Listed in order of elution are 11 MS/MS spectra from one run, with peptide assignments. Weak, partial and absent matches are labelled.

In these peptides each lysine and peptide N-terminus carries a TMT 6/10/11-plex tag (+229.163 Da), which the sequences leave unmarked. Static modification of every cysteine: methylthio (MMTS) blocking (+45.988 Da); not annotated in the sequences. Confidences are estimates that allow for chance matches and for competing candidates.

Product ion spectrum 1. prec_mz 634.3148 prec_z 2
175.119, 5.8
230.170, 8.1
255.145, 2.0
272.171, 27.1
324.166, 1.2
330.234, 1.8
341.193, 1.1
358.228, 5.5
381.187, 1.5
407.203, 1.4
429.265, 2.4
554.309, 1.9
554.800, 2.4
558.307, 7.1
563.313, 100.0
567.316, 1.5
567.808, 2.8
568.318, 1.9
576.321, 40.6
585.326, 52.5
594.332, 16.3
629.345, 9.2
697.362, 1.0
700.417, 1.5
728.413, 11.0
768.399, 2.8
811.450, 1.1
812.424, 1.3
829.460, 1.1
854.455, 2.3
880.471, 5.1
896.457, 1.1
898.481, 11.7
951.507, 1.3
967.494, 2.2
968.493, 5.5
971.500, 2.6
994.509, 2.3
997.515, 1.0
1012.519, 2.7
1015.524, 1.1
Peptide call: QAEAVTS(+79.97)PR, confident
Modified residues: phosphorylation on S7
Calculated monoisotopic mass: 1266.6172 Da
Labelled peaks:
175.119	y1
272.171	y2
358.228	b1
429.265	b2
558.307	b3
629.345	b4
728.413	b5
829.460	b6
255.145	y2-17
341.193	y3-98
811.450	b6-18
898.481	b7-98
330.234	a1
700.417	a5
585.326	prec-98^2+
230.170	cleaved tag

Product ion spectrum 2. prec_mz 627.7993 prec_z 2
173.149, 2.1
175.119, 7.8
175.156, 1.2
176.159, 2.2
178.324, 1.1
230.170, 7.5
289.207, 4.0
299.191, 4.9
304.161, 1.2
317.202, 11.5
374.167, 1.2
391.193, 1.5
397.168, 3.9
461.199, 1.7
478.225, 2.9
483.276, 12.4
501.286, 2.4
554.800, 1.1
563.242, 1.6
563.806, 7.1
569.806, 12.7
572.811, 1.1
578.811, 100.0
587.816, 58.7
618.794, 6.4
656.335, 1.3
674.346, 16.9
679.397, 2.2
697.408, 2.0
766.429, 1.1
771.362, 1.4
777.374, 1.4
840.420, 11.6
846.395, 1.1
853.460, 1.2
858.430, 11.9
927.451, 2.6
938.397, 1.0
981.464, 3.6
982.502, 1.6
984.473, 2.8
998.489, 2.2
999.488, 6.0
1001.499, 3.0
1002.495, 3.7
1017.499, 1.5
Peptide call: S(+79.97)PSPVSSER, tentative or SPS(+79.97)PVSSER, tentative
These differ only in where the modification sits.
From protein: Titin (Ttn, A2ASS6)
Organism: Mus musculus
Labelled peaks (first sequence):
175.119	y1
304.161	y2
391.193	y3
478.225	y4
674.346	y6
858.430	y8
397.168	b1
777.374	b5
374.167	y3-17
461.199	y4-17
656.335	y6-18
840.420	y8-18
483.276	b3-98
563.242	b3-18
679.397	b5-98
766.429	b6-98
846.395	b6-18
853.460	b7-98
982.502	b8-98
578.811	prec-98^2+
618.794	prec-18^2+
230.170	cleaved tag

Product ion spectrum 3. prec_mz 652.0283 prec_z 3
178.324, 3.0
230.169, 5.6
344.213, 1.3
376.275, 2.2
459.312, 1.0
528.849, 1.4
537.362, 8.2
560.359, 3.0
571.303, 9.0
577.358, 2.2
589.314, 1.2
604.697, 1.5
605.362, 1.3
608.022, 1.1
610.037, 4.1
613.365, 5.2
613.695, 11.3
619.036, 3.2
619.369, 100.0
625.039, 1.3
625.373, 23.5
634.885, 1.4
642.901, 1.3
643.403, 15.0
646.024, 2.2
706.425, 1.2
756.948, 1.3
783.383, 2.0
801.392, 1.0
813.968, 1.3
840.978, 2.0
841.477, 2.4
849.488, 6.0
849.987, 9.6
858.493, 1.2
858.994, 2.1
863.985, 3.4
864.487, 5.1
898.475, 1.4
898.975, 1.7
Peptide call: NTGS(+79.97)PDRKPSK, confident
Modified residues: phosphorylation on S4
Calculated monoisotopic mass: 1953.0653 Da
From protein: Tyrosine-protein kinase BAZ1B (Baz1b, Q9Z277)
Organism: Mus musculus
Labelled peaks:
376.275	y1
560.359	y3
459.312	y4^2+
537.362	y5^2+
643.403	y7^2+
344.213	b1
528.849	y5-17^2+
634.885	y7-17^2+
706.425	y9-98^2+
756.948	y10-98^2+
571.303	b4-98
783.383	b6-98
619.369	prec-98^3+
646.024	prec-18^3+
230.169	cleaved tag

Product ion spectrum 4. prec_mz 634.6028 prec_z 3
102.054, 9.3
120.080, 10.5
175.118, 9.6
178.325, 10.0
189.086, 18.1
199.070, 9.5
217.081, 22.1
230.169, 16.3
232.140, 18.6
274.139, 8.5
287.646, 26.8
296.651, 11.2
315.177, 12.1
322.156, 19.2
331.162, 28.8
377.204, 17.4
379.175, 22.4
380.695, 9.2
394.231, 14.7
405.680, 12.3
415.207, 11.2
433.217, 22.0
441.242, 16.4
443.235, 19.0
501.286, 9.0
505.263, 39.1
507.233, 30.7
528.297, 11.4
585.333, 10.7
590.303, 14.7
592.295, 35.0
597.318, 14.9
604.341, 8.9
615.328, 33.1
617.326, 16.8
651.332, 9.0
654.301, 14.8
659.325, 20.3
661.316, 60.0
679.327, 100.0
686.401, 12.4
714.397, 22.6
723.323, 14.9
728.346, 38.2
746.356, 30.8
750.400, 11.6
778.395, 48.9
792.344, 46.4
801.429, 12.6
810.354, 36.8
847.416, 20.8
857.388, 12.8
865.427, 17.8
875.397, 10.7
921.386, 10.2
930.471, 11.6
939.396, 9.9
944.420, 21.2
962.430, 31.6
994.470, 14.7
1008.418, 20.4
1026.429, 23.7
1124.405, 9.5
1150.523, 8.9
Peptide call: M(+15.99)QSSVSESS(+79.97)FQM(+15.99)GR, confident
Modified residues: oxidation on M1, phosphorylation on S9 and oxidation on M12
Calculated monoisotopic mass: 1900.7899 Da
From protein: Synaptopodin-2 (Synpo2, Q91YE8)
Organism: Mus musculus
Labelled peaks:
175.118	y1
232.140	y2
379.175	y3
507.233	y4
654.301	y5
1124.405	y9
377.204	b1
505.263	b2
592.295	b3
679.327	b4
778.395	b5
865.427	b6
994.470	b7
315.177	y3-64
443.235	y4-64
590.303	y5-64
723.323	y6-98
810.354	y7-98
405.680	y7-98^2+
939.396	y8-98
1026.429	y9-98
528.297	b3-64
615.328	b4-64
661.316	b4-18
714.397	b5-64
801.429	b6-64
847.416	b6-18
930.471	b7-64
1150.523	b9-98
651.332	a4
750.400	a5
189.086	internal SE-28
199.070	internal SE-18
217.081	internal SE
274.139	internal SSV
102.054	immonium E
120.080	immonium F
230.169	cleaved tag

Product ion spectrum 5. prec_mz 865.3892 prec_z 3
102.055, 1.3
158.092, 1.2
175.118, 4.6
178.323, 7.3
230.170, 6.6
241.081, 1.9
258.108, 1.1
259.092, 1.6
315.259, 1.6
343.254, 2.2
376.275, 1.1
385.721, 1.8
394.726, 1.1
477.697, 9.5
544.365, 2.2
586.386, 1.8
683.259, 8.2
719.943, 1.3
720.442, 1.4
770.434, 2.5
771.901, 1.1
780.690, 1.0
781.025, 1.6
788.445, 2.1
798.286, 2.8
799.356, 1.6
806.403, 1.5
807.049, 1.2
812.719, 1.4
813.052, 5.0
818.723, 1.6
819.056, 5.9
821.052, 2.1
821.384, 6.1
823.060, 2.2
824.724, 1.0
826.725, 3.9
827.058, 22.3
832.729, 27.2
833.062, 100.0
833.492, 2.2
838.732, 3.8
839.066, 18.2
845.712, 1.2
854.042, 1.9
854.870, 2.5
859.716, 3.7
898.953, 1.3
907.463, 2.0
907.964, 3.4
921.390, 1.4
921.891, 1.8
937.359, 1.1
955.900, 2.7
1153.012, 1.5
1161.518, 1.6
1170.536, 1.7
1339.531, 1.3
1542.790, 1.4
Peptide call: LSRS(+79.97)DEQLSSLDRDSGQCSR, tentative or LSRSDEQLS(+79.97)SLDRDSGQCSR, doubtful or LSRSDEQLSS(+79.97)LDRDSGQCSR, doubtful
These differ only in where the modification sits.
From protein: CRK SH3-binding GNRP (Rapgef1, Q3UHC1)
Organism: Mus musculus
Labelled peaks (first sequence):
175.118	y1
683.259	y6
798.286	y7
477.697	y8^2+
799.356	y14^2+
921.390	y16^2+
343.254	b1
586.386	b3
158.092	y1-17
937.359	y8-17
1339.531	y12-17
854.870	y15-18^2+
955.900	y17-98^2+
770.434	b5-98
385.721	b5-98^2+
1542.790	b12-98
771.901	b12-98^2+
907.463	b14-98^2+
315.259	a1
832.729	prec-98^3+
859.716	prec-17^3+
102.055	immonium E
230.170	cleaved tag
907.964	b14-98^2+ iso1
921.891	y16^2+ iso1

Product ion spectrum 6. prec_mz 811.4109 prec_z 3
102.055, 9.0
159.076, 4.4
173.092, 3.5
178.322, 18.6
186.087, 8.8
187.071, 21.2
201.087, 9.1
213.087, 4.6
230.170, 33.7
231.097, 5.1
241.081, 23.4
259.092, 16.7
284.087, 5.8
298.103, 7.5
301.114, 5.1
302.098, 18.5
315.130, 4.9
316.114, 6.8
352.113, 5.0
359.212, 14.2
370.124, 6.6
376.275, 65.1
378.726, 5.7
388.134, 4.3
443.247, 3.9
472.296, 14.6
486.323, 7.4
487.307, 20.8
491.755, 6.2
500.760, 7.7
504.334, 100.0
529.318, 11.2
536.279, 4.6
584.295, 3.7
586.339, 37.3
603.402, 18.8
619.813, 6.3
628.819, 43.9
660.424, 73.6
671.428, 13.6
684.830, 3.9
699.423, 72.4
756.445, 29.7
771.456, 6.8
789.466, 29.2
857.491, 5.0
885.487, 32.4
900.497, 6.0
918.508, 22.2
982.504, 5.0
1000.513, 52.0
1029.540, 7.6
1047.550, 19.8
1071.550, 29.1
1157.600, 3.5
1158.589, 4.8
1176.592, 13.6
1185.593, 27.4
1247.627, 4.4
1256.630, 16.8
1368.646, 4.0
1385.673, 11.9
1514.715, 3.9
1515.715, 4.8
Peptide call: ELGGLGEDANAEEEEGVQK, confident
Modified residues: only the fixed ones
Calculated monoisotopic mass: 2431.2120 Da
From protein: Protein canopy homolog 3 (Cnpy3, Q9DAU1)
Organism: Mus musculus
Labelled peaks:
376.275	y1
504.334	y2
603.402	y3
660.424	y4
789.466	y5
918.508	y6
1047.550	y7
1176.592	y8
1247.627	y9
359.212	b1
472.296	b2
529.318	b3
586.339	b4
699.423	b5
756.445	b6
885.487	b7
1000.513	b8
1071.550	b9
1185.593	b10
1256.630	b11
1385.673	b12
1514.715	b13
486.323	y2-18
487.307	y2-17
771.456	y5-18
900.497	y6-18
1029.540	y7-18
1158.589	y8-18
982.504	b8-18
1368.646	b12-17
671.428	a5
857.491	a7
1157.600	a10
159.076	internal GE-28
173.092	internal AE-28
186.087	internal AN
187.071	internal GE
201.087	internal AE
231.097	internal EE-28
241.081	internal EE-18
259.092	internal EE
284.087	internal GED-18
298.103	internal EDA-18
301.114	internal DAN
302.098	internal GED
315.130	internal NAE
316.114	internal EDA
370.124	internal EEE-18
388.134	internal EEE
102.055	immonium E
230.170	cleaved tag
1515.715	b13 iso1

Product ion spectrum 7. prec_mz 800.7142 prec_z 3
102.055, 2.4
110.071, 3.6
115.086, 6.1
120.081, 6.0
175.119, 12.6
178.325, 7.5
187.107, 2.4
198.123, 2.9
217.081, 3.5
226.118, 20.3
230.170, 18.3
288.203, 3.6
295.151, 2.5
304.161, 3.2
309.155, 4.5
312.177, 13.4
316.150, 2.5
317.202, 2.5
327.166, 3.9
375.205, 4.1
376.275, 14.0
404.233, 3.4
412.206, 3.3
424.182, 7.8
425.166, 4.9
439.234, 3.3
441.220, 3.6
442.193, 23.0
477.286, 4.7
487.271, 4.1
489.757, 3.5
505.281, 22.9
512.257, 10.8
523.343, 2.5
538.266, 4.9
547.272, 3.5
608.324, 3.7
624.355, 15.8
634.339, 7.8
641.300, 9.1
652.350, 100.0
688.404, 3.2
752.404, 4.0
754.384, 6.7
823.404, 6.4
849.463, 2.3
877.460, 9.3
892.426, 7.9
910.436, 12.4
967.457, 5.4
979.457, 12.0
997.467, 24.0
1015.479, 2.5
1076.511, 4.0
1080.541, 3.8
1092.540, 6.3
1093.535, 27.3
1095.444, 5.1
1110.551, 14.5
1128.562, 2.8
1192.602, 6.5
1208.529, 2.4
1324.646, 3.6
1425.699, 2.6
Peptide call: SSTFPQTDVLSSS(+79.97)LEAEHR, confident
Modified residues: phosphorylation on S13
Calculated monoisotopic mass: 2399.1209 Da
From protein: Vasculin (Gpbp1, Q6NXH3)
Organism: Mus musculus
Labelled peaks:
175.119	y1
312.177	y2
441.220	y3
512.257	y4
641.300	y5
754.384	y6
1095.444	y9
1208.529	y10
317.202	b1
404.233	b2
505.281	b3
652.350	b4
877.460	b6
1093.535	b8
1192.602	b9
295.151	y2-17
823.404	y7-98
412.206	y7-98^2+
910.436	y8-98
997.467	y9-98
1110.551	y10-98
1324.646	y12-98
1425.699	y13-98
487.271	b3-18
634.339	b4-18
1076.511	b8-17
477.286	a3
624.355	a4
849.463	a6
198.123	internal PQ-28
217.081	internal TD
226.118	internal PQ
309.155	internal PQT-18
316.150	internal TDV
327.166	internal PQT
442.193	internal PQTD
102.055	immonium E
110.071	immonium H
120.081	immonium F
230.170	cleaved tag

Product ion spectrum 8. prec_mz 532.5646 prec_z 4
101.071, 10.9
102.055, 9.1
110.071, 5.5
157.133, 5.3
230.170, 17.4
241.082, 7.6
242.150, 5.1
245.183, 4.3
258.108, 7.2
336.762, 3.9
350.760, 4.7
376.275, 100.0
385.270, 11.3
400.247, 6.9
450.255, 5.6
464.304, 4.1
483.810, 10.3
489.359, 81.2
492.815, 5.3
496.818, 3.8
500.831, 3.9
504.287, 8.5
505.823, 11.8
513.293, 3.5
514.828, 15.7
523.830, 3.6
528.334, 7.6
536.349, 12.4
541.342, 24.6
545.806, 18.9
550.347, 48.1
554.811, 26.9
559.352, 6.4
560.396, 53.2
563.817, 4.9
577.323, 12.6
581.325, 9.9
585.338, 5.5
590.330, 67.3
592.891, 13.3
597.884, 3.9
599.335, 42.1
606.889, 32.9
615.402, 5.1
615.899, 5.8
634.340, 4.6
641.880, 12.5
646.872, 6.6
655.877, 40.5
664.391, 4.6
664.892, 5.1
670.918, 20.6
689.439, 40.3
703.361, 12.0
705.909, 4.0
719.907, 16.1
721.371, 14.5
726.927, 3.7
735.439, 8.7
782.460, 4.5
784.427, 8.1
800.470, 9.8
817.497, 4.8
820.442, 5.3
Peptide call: KIS(+79.97)GTTALQEALK, fairly confident
Modified residues: phosphorylation on S3
Calculated monoisotopic mass: 2126.2321 Da
Labelled peaks:
376.275	y1
489.359	y2
245.183	y2^2+
560.396	y3
689.439	y4
817.497	y5
350.760	b2^2+
513.293	b5^2+
563.817	b6^2+
599.335	b7^2+
655.877	b8^2+
719.907	b9^2+
784.427	b10^2+
800.470	y5-17
400.247	y5-18^2+
385.270	b3-98^2+
464.304	b5-98^2+
504.287	b5-18^2+
514.828	b6-98^2+
554.811	b6-18^2+
550.347	b7-98^2+
590.330	b7-18^2+
606.889	b8-98^2+
646.872	b8-18^2+
670.918	b9-98^2+
735.439	b10-98^2+
242.150	internal LQ
258.108	internal QE
101.071	immonium Q
102.055	immonium E
230.170	cleaved tag

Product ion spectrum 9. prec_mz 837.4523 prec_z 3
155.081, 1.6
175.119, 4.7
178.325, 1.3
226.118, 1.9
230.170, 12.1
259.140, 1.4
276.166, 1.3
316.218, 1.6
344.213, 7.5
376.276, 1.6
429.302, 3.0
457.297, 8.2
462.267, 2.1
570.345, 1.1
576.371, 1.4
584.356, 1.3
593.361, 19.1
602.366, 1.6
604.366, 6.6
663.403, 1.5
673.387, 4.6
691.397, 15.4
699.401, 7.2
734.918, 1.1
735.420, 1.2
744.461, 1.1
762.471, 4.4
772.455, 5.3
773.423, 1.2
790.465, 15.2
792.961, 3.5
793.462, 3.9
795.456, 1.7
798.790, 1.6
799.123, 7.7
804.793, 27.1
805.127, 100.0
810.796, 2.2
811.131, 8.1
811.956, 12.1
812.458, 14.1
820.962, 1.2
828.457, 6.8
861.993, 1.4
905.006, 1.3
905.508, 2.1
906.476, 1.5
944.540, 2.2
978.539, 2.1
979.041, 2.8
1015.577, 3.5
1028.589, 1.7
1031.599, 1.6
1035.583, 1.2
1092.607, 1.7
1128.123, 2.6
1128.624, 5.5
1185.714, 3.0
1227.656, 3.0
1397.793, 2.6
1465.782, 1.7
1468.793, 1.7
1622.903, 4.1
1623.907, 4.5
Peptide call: NLFSVPGAPDKPTVS(+79.97)SVTR, leaning or NLFSVPGAPDKPT(+79.97)VSSVTR, doubtful
These differ only in where the modification sits.
From protein: Titin (Ttn, A2ASS6)
Organism: Mus musculus
Labelled peaks (first sequence):
175.119	y1
276.166	y2
462.267	y4
344.213	b1
457.297	b2
604.366	b3
691.397	b4
790.465	b5
944.540	b7
1015.577	b8
1227.656	b10
792.961	b11^2+
259.140	y2-17
828.457	y8-98
1185.714	y9-98
593.361	y9-98^2+
1397.793	y11-98
699.401	y11-98^2+
734.918	y12-98^2+
1622.903	y14-98
811.956	y14-98^2+
905.006	y16-98^2+
978.539	y17-98^2+
673.387	b4-18
772.455	b5-18
316.218	a1
429.302	a2
576.371	a3
663.403	a4
762.471	a5
804.793	prec-98^3+
155.081	internal PG
226.118	internal PGA
570.345	internal PDK
795.456	internal PGAPDK
230.170	cleaved tag
735.420	y12-98^2+ iso1
793.462	b11^2+ iso1
812.458	y14-98^2+ iso1
905.508	y16-98^2+ iso1
979.041	y17-98^2+ iso1
1623.907	y14-98 iso1

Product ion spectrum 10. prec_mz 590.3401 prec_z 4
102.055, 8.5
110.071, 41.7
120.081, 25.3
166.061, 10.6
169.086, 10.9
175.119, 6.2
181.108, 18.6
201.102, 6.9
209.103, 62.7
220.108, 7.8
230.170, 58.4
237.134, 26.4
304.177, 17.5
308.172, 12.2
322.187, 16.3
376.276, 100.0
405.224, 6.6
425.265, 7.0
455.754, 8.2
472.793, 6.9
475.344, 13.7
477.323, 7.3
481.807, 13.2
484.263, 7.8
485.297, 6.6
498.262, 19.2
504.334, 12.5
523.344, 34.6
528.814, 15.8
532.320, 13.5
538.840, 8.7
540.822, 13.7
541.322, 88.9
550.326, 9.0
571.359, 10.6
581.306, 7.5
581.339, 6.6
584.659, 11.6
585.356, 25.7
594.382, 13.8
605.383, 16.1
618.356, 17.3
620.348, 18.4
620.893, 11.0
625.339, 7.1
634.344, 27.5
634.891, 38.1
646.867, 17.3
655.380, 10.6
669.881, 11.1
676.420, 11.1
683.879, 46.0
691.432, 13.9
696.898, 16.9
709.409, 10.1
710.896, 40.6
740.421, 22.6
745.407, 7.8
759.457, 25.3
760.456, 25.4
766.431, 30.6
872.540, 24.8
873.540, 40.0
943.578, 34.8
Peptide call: AKNQS(+79.97)SLVLIGDAFK, fairly confident or AKNQSS(+79.97)LVLIGDAFK, doubtful
These differ only in where the modification sits.
Modified residues: phosphorylation on S5
Calculated monoisotopic mass: 2357.3328 Da
From protein: Myomesin 2 (Myom2, Q14BI5)
Organism: Mus musculus
Labelled peaks (first sequence):
376.276	y1
523.344	y2
594.382	y3
709.409	y4
766.431	y5
634.344	b7^2+
683.879	b8^2+
740.421	b9^2+
485.297	b5-98^2+
528.814	b6-98^2+
585.356	b7-98^2+
625.339	b7-18^2+
634.891	b8-98^2+
691.432	b9-98^2+
120.081	immonium F
230.170	cleaved tag

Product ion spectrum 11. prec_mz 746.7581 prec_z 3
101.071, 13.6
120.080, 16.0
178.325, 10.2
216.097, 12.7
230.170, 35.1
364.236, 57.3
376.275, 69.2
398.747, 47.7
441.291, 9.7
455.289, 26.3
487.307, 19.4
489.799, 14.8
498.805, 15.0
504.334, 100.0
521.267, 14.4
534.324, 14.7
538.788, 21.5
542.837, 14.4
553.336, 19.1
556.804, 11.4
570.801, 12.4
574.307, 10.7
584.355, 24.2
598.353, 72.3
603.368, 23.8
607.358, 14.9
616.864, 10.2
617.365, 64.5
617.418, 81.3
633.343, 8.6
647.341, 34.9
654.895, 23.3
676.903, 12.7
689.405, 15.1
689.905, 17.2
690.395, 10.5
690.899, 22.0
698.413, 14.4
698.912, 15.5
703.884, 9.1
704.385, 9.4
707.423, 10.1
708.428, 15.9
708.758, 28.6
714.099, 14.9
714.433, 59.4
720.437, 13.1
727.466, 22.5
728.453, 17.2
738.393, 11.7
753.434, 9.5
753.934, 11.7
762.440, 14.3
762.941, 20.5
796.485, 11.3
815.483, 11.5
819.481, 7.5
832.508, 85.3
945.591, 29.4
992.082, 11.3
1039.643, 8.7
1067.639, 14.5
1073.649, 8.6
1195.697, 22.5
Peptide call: IRIDS(+79.97)LSAQLSQLQK, confident
Modified residues: phosphorylation on S5
Calculated monoisotopic mass: 2237.2550 Da
From protein: Prelamin-A/C (Lmna, P48678)
Organism: Mus musculus
Labelled peaks:
376.275	y1
504.334	y2
617.418	y3
832.508	y5
945.591	y6
1073.649	y7
727.466	b4
364.236	b4^2+
647.341	b9^2+
703.884	b10^2+
487.307	y2-17
728.453	y4-17
815.483	y5-17
607.358	y9-18^2+
796.485	b5-98
398.747	b5-98^2+
455.289	b6-98^2+
498.805	b7-98^2+
538.788	b7-18^2+
1067.639	b8-98
534.324	b8-98^2+
574.307	b8-18^2+
1195.697	b9-98
598.353	b9-98^2+
654.895	b10-98^2+
698.413	b11-98^2+
738.393	b11-18^2+
762.440	b12-98^2+
714.099	prec-98^3+
216.097	internal SQ
101.071	immonium Q
230.170	cleaved tag
698.912	b11-98^2+ iso1
704.385	b10^2+ iso1
762.941	b12-98^2+ iso1

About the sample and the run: Source species: Mus musculus. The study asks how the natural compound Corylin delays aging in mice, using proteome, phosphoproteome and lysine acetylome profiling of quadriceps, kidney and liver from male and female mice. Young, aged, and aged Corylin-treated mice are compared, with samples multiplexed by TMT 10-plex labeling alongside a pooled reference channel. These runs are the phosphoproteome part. The sample: strain: C57BL/6J; material: quadriceps muscle; extract: TiO2 phosphopeptide enrichment (acetyl-lysine flow-through); sex: female; mixed groups: young, aged, aged + Corylin, pooled reference. Protease: trypsin. What were the spectra measured on? Orbitrap Fusion Lumos.